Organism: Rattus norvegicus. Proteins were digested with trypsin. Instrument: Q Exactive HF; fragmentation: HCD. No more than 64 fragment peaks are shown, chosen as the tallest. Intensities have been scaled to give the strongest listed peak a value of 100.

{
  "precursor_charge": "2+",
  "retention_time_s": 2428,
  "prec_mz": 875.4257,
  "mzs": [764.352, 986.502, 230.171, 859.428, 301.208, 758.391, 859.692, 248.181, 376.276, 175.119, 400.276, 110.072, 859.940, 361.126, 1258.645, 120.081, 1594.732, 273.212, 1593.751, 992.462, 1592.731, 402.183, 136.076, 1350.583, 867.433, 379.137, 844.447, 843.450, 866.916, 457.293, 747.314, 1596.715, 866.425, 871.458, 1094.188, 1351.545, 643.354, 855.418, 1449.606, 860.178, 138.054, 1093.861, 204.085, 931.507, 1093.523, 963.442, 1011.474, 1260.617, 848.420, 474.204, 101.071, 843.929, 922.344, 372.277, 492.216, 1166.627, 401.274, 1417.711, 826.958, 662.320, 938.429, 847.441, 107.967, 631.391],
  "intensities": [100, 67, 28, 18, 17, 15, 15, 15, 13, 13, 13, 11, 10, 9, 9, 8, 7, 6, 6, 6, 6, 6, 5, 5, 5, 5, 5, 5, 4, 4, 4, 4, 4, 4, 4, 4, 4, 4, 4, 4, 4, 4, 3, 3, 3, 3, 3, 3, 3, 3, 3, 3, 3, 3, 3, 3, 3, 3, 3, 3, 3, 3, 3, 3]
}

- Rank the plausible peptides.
  (tmt)-AVGGEDLDPFGC(cam)QR
Confidence in the match: confident

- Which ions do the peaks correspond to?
  - 764.352: y6
- 986.502: b8
- 230.171: cleaved tag
- 301.208: b1
- 758.391: b6
- 175.119: y1
- 400.276: b2
- 120.081: immonium F
- 273.212: a1
- 992.462: y8
- 1350.583: y12
- 866.916: p-NH3²⁺
- 457.293: b3
- 866.425: p-H2O²⁺
- 101.071: immonium Q
- 372.277: a2

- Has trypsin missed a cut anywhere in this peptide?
  Missed sites: 0.

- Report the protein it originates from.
  Proteasome inhibitor PI31 subunit (Psmf1, Q5XIU5), residues 192 to 205.

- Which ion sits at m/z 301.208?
  Identity of m/z 301.208: b1 - the first residue (A), charge 1+.

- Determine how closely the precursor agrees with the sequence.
  Referenced to the computed m/z of 875.4250, the error is +0.8 ppm.